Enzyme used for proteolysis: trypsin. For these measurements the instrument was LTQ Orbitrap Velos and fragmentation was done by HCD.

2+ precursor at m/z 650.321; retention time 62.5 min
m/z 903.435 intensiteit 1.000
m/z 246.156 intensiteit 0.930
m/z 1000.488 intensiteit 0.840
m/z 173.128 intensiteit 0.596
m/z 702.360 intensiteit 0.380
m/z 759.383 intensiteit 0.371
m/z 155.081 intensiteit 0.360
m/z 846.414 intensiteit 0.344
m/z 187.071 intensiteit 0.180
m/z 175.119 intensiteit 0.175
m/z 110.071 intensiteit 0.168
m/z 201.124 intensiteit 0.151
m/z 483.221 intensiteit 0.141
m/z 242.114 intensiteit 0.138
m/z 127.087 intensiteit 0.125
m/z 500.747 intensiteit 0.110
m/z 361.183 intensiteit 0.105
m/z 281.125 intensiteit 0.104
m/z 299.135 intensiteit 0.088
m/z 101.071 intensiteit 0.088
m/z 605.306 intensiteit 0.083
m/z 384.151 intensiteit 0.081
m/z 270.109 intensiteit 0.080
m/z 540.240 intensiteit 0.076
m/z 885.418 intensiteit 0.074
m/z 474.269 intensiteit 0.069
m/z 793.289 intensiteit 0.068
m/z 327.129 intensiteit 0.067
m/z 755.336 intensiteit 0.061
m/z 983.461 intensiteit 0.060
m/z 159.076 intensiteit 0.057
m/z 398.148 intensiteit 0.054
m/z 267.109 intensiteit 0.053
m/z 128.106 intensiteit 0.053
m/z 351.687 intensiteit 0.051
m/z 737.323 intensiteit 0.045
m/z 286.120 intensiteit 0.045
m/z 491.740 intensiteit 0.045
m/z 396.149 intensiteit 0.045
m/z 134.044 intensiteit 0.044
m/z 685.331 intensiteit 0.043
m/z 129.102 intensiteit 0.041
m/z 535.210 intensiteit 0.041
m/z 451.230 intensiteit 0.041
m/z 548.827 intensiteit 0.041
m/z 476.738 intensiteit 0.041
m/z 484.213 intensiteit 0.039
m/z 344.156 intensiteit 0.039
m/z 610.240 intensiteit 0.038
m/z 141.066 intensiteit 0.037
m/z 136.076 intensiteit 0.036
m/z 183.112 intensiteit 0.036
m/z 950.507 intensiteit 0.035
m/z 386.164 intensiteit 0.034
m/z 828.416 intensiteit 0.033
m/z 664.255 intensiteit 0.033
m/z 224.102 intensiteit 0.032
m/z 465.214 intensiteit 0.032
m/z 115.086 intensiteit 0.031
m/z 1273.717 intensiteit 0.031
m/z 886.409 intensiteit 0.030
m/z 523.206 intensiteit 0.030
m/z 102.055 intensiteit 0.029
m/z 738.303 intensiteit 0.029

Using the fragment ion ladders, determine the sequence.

The precursor at m/z 650.321 with charge 2+ has a neutral mass of 1298.627 Da.

y ladder as read from the C-terminus, with water plus a proton (19.018) as the base:
y1 175.119: +156.101 = R
y2 246.156: +71.037 = A
y3 361.183: +115.027 = D
y4 474.269: +113.086 = L/I
y5 605.306: +131.037 = M
y6 702.360: +97.054 = P
y7 759.383: +57.023 = G
y8 846.414: +87.031 = S
y9 903.435: +57.021 = G
y10 1000.488: +97.053 = P
Gap from the last y ion to MH+: 299.15 = a mass that would fit L/I + W

Combined: <gap 299.15>PGSGPMLDAR. These steps give only the mass of each gap. L = Leu or Ile.

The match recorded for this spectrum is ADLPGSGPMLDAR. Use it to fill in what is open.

299.15: ADL, 299.148 by calculation
The whole peptide comes to 1298.629 Da, against 1298.627 measured.

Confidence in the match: high, 99%
Peak labels: 175.119 y_1 +R; 246.156 y_2 +A; 361.183 y_3 +D; 474.269 y_4 +L; 605.306 y_5 +M; 702.360 y_6 +P; 351.687 y_6 2+; 759.383 y_7 +G; 846.414 y_8 +S; 903.435 y_9 +G; 1000.488 y_10 +P; 500.747 y_10 2+; 187.071 b_2 +AD; 344.156 y_3-NH3; 685.331 y_6-NH3; 885.418 y_9-H2O; 886.409 y_9-NH3; 983.461 y_10-NH3; 491.740 y_10-H2O 2+; 159.076 a_2; 127.087 internal PG-CO; 155.081 internal PG; 224.102 internal PGS-H2O; 242.114 internal PGS; 286.120 internal GPM; 299.135 internal PGSG